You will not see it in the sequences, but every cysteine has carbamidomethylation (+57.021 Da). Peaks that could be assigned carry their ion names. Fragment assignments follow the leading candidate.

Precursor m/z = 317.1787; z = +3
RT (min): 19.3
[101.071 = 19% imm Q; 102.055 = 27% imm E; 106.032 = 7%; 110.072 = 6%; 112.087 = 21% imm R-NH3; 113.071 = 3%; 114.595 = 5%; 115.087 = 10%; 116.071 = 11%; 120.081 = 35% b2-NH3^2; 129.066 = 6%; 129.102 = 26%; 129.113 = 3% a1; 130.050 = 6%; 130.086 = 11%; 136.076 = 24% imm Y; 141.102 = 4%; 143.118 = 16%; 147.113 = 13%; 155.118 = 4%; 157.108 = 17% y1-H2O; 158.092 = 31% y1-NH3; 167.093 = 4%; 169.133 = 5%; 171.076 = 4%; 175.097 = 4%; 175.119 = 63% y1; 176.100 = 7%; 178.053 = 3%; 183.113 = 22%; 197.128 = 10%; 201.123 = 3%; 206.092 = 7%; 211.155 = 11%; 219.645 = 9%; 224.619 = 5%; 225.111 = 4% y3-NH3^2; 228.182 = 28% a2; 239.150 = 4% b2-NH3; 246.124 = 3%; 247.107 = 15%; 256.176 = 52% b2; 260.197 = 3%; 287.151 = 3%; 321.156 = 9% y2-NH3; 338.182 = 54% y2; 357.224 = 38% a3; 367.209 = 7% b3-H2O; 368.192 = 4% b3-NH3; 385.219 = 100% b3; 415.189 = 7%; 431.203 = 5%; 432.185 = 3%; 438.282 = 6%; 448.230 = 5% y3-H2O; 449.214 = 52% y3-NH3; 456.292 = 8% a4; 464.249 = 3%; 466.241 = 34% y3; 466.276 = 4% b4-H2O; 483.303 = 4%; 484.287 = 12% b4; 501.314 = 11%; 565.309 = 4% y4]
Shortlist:
1) RVEVQYR (high, 99%)
Modified residues: none
Calculated monoisotopic mass: 948.5141 Da
Precursor mass error: +0.2 ppm
Intensity explained: 70%
Bonds covered: 5 of 6
Protein: GON domain-containing protein (A0A1I8G1P9)
Species: Macrostomum lignano

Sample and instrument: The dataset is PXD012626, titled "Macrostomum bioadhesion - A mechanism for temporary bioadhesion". Derived from Macrostomum lignano. Sample details: strain: DV1; material: adhesive footprints. The digestion used trypsin. Acquisition details: instrument Q Exactive, fragmentation HCD.